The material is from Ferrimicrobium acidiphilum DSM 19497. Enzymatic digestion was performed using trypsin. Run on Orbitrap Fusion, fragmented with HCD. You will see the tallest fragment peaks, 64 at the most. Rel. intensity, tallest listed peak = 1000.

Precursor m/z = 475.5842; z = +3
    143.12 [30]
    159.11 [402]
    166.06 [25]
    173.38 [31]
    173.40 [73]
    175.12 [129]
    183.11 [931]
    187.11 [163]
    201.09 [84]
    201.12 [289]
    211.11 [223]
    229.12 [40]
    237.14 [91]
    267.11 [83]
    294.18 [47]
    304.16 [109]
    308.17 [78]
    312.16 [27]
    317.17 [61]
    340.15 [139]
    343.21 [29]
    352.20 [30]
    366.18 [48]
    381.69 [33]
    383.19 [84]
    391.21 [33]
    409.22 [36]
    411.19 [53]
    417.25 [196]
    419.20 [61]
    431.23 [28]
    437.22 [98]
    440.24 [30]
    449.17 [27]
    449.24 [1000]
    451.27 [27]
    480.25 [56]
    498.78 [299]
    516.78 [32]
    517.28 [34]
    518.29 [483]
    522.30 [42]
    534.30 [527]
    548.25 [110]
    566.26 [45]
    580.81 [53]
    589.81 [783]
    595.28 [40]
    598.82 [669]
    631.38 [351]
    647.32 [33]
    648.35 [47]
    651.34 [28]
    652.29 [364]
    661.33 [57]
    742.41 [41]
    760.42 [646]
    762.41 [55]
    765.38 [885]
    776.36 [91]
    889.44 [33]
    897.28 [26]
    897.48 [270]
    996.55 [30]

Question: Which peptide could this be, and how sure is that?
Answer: EVEAVHEITLER 99%

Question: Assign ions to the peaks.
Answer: {"175.12": "y1", "304.16": "y2", "417.25": "y3", "518.29": "y4", "631.38": "y5", "760.42": "y6", "897.48": "y7", "449.24": "y7++", "996.55": "y8", "498.78": "y8++", "534.30": "y9++", "598.82": "y10++", "648.35": "y11++", "229.12": "b2", "742.41": "y6-H2O", "440.24": "y7-H2O++", "589.81": "y10-H2O++", "211.11": "b2-H2O", "340.15": "b3-H2O", "411.19": "b4-H2O", "647.32": "b6-H2O", "776.36": "b7-H2O", "889.44": "b8-H2O", "201.12": "a2", "201.09": "internal EA", "237.14": "internal VH", "267.11": "internal HE", "308.17": "internal AVH", "366.18": "internal VHE", "437.22": "internal EAVH"}